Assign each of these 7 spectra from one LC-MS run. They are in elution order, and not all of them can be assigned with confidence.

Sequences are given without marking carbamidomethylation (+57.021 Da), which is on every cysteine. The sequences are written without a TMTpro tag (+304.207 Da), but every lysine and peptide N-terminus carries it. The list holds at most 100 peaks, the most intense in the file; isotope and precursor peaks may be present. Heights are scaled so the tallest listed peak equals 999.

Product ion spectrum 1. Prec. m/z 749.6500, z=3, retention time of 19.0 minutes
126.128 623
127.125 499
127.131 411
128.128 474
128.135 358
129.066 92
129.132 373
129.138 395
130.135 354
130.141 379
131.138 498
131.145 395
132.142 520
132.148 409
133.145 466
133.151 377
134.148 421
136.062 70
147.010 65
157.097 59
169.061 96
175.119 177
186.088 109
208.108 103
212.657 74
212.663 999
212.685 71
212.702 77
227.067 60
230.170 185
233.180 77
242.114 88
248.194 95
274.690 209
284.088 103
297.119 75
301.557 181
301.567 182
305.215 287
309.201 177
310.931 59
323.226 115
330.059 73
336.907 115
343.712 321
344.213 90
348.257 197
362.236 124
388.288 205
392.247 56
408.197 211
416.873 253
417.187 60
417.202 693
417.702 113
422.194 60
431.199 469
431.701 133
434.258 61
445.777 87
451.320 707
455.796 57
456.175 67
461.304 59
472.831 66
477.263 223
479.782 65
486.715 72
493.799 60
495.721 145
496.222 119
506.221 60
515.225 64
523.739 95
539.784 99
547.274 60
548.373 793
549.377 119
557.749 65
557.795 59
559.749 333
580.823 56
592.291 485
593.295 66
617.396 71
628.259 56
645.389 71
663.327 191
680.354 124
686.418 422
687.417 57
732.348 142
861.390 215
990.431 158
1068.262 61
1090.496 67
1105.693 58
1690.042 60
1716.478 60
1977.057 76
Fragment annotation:
reporter: 126.128
reporter: 127.125
reporter: 127.131
reporter: 128.128
reporter: 128.135
reporter: 129.132
reporter: 129.138
reporter: 130.135
reporter: 130.141
reporter: 131.138
reporter: 131.145
reporter: 132.142
reporter: 132.148
reporter: 133.145
reporter: 133.151
reporter: 134.148
y2(2+): 274.690
whole tag: 305.215
y3-H2O(2+): 309.201
b1: 362.236
y1: 451.320
b2: 477.263
y2: 548.373
y2 M+1: 549.377
b3: 592.291
b3 M+1: 593.295
y3-H2O: 617.396
b4: 663.327
b5-H3PO4: 732.348
b6-H3PO4: 861.390
b7-H3PO4: 990.431
Interpretation: GDDAS[+79.9663]EEGQN[+0.9840]GS[+79.9663]SPK, toss-up; alternatively GDDAS[+79.9663]EEGQNGSS[+79.9663]PK with an M+1 precursor, long shot
Protein match: Alpha-adducin (Add1, Q9QYC0)

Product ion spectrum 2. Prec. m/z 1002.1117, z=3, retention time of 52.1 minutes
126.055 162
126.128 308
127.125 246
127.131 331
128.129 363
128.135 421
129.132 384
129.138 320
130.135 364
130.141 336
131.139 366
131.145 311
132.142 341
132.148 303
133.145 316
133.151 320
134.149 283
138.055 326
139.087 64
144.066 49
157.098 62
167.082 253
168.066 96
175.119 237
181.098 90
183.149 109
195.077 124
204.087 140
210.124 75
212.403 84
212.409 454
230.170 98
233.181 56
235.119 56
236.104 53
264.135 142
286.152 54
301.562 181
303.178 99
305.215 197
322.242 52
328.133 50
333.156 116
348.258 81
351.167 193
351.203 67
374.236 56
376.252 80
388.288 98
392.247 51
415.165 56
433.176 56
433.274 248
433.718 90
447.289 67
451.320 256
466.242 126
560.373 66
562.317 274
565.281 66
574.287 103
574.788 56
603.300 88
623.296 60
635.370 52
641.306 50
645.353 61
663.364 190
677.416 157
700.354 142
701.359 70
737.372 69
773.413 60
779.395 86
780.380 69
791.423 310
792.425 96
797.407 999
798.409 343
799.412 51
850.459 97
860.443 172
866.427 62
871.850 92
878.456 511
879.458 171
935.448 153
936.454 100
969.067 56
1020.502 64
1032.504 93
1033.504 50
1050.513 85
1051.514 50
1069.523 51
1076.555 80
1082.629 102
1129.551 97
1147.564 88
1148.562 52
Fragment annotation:
reporter: 126.128
reporter: 127.125
reporter: 127.131
reporter: 128.129
reporter: 128.135
reporter: 129.132
reporter: 129.138
reporter: 130.135
reporter: 130.141
reporter: 131.139
reporter: 131.145
reporter: 132.142
reporter: 132.148
reporter: 133.145
reporter: 133.151
reporter: 134.149
y1: 175.119
internal-PH: 235.119
y2-NH3: 286.152
y2: 303.178
whole tag: 305.215
internal-SPTM[+15.9949]: 433.176
b1: 433.274
y7-H3PO4(2+): 433.718
y3: 466.242
b2: 562.317
y10-H3PO4(2+): 574.287
y10-H3PO4(2+) M+1: 574.788
y4: 603.300
internal-PPHYQ: 623.296
a3: 635.370
b3-H2O: 645.353
b3: 663.364
y5: 700.354
y5 M+1: 701.359
b4-H2O: 773.413
y6-NH3: 780.380
b4: 791.423
b4 M+1: 792.425
y6: 797.407
y6 M+1: 798.409
y6 M+2: 799.412
a5: 850.459
b5-H2O: 860.443
y7-H3PO4: 866.427
b5: 878.456
b5 M+1: 879.458
y9-H3PO4: 1050.513
y9-H3PO4 M+1: 1051.514
b7: 1076.555
y10-H3PO4: 1147.564
y10-H3PO4 M+1: 1148.562
Interpretation: QETQSPTM[+15.9949]SPLAS[+79.9663]PPSS[+79.9663]PPHYQR with an M+1 precursor, very likely
Protein match: RalBP1-associated Eps domain-containing protein 2 (Reps2, Q80XA6); Stretches of unproven order: P6-T7, M8-S17

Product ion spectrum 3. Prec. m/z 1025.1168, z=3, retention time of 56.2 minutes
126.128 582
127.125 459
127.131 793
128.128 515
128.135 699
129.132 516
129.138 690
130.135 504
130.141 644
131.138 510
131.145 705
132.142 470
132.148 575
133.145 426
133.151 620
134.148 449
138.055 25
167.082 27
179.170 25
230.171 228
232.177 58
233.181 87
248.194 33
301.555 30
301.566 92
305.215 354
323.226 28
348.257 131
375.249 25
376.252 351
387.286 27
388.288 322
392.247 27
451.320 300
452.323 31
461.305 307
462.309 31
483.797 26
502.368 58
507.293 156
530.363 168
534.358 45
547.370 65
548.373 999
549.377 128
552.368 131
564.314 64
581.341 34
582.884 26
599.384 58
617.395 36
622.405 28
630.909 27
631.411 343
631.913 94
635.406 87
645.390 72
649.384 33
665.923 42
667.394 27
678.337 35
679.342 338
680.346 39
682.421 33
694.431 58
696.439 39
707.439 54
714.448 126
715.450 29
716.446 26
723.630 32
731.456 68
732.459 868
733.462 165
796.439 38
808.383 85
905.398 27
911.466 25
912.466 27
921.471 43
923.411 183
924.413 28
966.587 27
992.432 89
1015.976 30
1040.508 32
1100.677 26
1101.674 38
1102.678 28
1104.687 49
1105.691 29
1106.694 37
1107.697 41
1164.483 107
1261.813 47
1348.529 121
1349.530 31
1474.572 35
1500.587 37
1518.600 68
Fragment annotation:
reporter: 126.128
reporter: 127.125
reporter: 127.131
reporter: 128.128
reporter: 128.135
reporter: 129.132
reporter: 129.138
reporter: 130.135
reporter: 130.141
reporter: 131.138
reporter: 131.145
reporter: 132.142
reporter: 132.148
reporter: 133.145
reporter: 133.151
reporter: 134.148
whole tag: 305.215
a1: 348.257
b1: 376.252
y1: 451.320
y1 M+1: 452.323
b2: 507.293
y2-H2O: 530.363
y2: 548.373
y2 M+1: 549.377
b3: 564.314
y5(2+): 582.884
y3-H2O: 617.395
y6-H2O(2+): 622.405
y6(2+): 631.411
y6(2+) M+1: 631.913
y3: 635.406
y7-H3PO4(2+): 665.923
b4: 679.342
b4 M+1: 680.346
y4-H2O: 714.448
y4-H2O M+1: 715.450
y4: 732.459
y4 M+1: 733.462
b5: 808.383
b6-H2O: 905.398
b6: 923.411
b6 M+1: 924.413
b7-H3PO4: 992.432
b9-H3PO4: 1164.483
y6: 1261.813
Interpretation: AMGDEDS[+79.9663]GDS[+79.9663]DTS[+79.9663]PKPSPK, toss-up; alternatively AMGDEDSGDS[+79.9663]DT[+79.9663]S[+79.9663]PKPSPK, long shot; alternatively AMGDEDS[+79.9663]GDSDT[+79.9663]S[+79.9663]PKPSPK, long shot; alternatively AMGDEDS[+79.9663]GDS[+79.9663]DT[+79.9663]SPKPSPK, long shot
Protein match: Disks large-associated protein 1 (Dlgap1, Q9D415)

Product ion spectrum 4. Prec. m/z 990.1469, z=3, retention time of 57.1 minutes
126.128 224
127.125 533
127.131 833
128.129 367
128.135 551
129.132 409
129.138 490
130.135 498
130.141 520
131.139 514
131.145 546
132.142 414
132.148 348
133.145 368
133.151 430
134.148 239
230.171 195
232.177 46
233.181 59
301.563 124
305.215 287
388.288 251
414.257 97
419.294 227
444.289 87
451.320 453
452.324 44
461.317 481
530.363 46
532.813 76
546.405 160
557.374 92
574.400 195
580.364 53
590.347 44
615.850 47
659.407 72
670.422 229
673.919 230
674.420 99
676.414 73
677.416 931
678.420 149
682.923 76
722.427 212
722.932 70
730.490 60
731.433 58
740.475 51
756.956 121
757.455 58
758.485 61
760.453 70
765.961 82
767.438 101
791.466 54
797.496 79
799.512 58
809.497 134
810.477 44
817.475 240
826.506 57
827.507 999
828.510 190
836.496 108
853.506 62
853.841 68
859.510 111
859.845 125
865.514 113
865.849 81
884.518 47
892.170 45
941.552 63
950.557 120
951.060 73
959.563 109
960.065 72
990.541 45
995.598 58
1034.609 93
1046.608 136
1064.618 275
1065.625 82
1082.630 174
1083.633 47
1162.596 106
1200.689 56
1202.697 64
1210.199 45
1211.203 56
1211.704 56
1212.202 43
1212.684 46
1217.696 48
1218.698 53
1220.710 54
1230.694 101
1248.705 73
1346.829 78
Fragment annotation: no ion series assigned
Interpretation: unidentified

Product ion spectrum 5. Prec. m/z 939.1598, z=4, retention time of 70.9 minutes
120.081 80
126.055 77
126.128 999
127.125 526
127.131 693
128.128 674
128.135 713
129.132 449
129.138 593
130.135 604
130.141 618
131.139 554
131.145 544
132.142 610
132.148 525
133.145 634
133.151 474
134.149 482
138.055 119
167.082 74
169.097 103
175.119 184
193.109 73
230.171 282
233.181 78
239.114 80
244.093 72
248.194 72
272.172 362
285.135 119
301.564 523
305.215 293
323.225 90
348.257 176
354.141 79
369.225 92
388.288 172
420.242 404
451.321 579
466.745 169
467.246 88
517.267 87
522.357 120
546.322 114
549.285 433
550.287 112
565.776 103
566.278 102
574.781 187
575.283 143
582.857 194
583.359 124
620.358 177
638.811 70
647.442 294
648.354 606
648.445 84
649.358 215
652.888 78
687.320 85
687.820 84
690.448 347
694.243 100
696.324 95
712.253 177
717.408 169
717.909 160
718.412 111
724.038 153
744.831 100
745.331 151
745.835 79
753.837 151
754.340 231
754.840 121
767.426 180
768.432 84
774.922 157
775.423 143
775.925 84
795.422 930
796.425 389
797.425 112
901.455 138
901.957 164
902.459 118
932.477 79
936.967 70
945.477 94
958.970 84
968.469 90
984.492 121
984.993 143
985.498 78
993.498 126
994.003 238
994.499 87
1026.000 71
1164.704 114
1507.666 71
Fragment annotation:
F immonium: 120.081
reporter: 126.128
reporter: 127.125
reporter: 127.131
reporter: 128.128
reporter: 128.135
reporter: 129.132
reporter: 129.138
reporter: 130.135
reporter: 130.141
reporter: 131.139
reporter: 131.145
reporter: 132.142
reporter: 132.148
reporter: 133.145
reporter: 133.151
reporter: 134.149
internal-HT: 239.114
internal-DQ: 244.093
internal-FH: 285.135
whole tag: 305.215
internal-HTD: 354.141
b1: 420.242
y1: 451.321
b5(2+): 466.745
b5(2+) M+1: 467.246
b6(2+): 517.267
b2: 549.285
b2 M+1: 550.287
b7-H2O(2+): 565.776
b7-H2O(2+) M+1: 566.278
b7(2+): 574.781
b7(2+) M+1: 575.283
y7(2+): 582.857
y7(2+) M+1: 583.359
a3: 620.358
b8(2+): 638.811
y3: 647.442
b3: 648.354
y3 M+1: 648.445
b3 M+1: 649.358
b9-H2O(2+): 687.320
b9-H2O(2+) M+1: 687.820
b9(2+): 696.324
b10-H2O(2+): 744.831
b10-NH3(2+): 745.331
b10-NH3(2+) M+1: 745.835
b10(2+): 753.837
b10(2+) M+1: 754.340
b10(2+) M+2: 754.840
a4: 767.426
a4 M+1: 768.432
b4: 795.422
b4 M+1: 796.425
b4 M+2: 797.425
b5: 932.477
y7: 1164.704
Interpretation: DEVFHTDQDDPS[+79.9663]S[+79.9663]SDDEGM[+15.9949]PYTRPVK with an M+2 precursor, long shot; alternatively DEVFHTDQDDPS[+79.9663]SS[+79.9663]DDEGM[+15.9949]PYTRPVK with an M+2 precursor, long shot; alternatively DEVFHTDQDDPSS[+79.9663]S[+79.9663]DDEGM[+15.9949]PYTRPVK with an M+2 precursor, long shot
Protein match: WD repeat-containing protein 44 (Wdr44, Q6NVE8)

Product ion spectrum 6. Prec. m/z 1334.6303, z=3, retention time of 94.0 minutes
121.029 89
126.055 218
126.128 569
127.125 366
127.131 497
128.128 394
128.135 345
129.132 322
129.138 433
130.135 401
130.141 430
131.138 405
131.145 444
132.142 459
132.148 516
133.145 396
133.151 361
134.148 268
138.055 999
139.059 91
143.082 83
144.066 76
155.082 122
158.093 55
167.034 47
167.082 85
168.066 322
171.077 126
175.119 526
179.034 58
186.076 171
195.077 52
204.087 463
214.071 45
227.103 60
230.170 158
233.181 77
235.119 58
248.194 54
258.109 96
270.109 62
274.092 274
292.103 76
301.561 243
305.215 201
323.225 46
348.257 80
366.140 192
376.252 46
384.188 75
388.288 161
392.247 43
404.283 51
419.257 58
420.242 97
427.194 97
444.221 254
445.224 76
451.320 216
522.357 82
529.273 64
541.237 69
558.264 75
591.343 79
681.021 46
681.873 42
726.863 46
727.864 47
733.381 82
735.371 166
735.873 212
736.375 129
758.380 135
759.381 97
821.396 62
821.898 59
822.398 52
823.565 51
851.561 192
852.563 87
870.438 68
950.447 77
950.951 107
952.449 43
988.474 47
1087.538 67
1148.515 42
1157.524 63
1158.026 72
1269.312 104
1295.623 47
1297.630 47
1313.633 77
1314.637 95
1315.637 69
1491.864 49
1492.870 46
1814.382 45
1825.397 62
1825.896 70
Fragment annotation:
reporter: 126.128
reporter: 127.125
reporter: 127.131
reporter: 128.128
reporter: 128.135
reporter: 129.132
reporter: 129.138
reporter: 130.135
reporter: 130.141
reporter: 131.138
reporter: 131.145
reporter: 132.142
reporter: 132.148
reporter: 133.145
reporter: 133.151
reporter: 134.148
y1-NH3: 158.093
y1: 175.119
internal-EGA: 258.109
internal-PGD: 270.109
whole tag: 305.215
b1: 419.257
y4-NH3: 427.194
y4: 444.221
y4 M+1: 445.224
y5-NH3: 541.237
y5: 558.264
y13-NH3(2+): 726.863
y13(2+): 735.371
y13(2+) M+1: 735.873
y13(2+) M+2: 736.375
y7: 758.380
y7 M+1: 759.381
y15(2+): 821.396
y15(2+) M+1: 821.898
y15(2+) M+2: 822.398
a2: 823.565
b2: 851.561
b2 M+1: 852.563
y9: 988.474
y10: 1087.538
y12-H2O: 1295.623
y12: 1313.633
y12 M+1: 1314.637
y12 M+2: 1315.637
b8: 1491.864
b8 M+1: 1492.870
Interpretation: NKPSVLEDS[+79.9663]S[+79.9663]FEGAEGDRPEVTESINPGDR with an M+2 precursor, very likely
Protein match: Lysosomal-trafficking regulator (Lyst, P97412); Stretches of unproven order: P3-D8, S9-E15, G16-D17, P19-E20, T22-E23, S24-I25, P27-D29

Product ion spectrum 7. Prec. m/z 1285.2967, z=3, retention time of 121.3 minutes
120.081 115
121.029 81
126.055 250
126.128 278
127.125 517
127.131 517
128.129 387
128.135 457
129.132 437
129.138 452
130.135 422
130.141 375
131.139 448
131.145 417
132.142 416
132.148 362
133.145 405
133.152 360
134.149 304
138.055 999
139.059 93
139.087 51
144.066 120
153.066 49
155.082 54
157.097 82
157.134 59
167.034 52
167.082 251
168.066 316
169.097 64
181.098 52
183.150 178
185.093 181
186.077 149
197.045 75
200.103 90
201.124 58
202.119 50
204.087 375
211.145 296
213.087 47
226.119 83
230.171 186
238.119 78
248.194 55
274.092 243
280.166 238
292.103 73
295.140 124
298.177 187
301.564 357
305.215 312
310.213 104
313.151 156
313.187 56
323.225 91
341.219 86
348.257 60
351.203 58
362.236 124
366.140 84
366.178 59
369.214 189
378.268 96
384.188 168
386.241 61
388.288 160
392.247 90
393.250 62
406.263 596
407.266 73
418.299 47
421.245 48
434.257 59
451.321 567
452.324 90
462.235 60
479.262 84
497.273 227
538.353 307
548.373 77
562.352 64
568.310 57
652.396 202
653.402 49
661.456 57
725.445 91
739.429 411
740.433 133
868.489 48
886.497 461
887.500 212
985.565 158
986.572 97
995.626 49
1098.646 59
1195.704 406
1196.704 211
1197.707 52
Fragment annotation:
F immonium: 120.081
reporter: 126.128
reporter: 127.125
reporter: 127.131
reporter: 128.129
reporter: 128.135
reporter: 129.132
reporter: 129.138
reporter: 130.135
reporter: 130.141
reporter: 131.139
reporter: 131.145
reporter: 132.142
reporter: 132.148
reporter: 133.145
reporter: 133.152
reporter: 134.149
internal-PSL-H2O: 280.166
internal-PSQ-H2O: 295.140
internal-PSL: 298.177
whole tag: 305.215
internal-PLV: 310.213
internal-PSQ: 313.151
internal-LAQ: 313.187
internal-APSL: 369.214
a1: 378.268
internal-PSQA: 384.188
b1: 406.263
b1 M+1: 407.266
y1: 451.321
y1 M+1: 452.324
internal-PSLAQ: 497.273
y2: 538.353
a3: 562.352
y3: 652.396
y3 M+1: 653.402
y4: 739.429
y4 M+1: 740.433
y5-H2O: 868.489
y5: 886.497
y5 M+1: 887.500
y6: 985.565
y6 M+1: 986.572
y7: 1098.646
y8: 1195.704
y8 M+1: 1196.704
y8 M+2: 1197.707
Interpretation: TPSS[+79.9663]M[+15.9949]ENDSSNLDPSQAPSLAQPLVFSNSK with an M+1 precursor, long shot; alternatively TPSSM[+15.9949]ENDS[+79.9663]SNLDPSQAPSLAQPLVFSNSK with an M+1 precursor, long shot; alternatively TPSSM[+15.9949]ENDSS[+79.9663]NLDPSQAPSLAQPLVFSNSK with an M+1 precursor, long shot; alternatively TPSSM[+15.9949]ENDSSNLDPSQAPS[+79.9663]LAQPLVFSNSK with an M+1 precursor, long shot

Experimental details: Material from Mus musculus was analysed. Sample conditions: material: brain. Peptides were generated by digestion with trypsin. MS instrument: Q Exactive HF | fragmentation: HCD.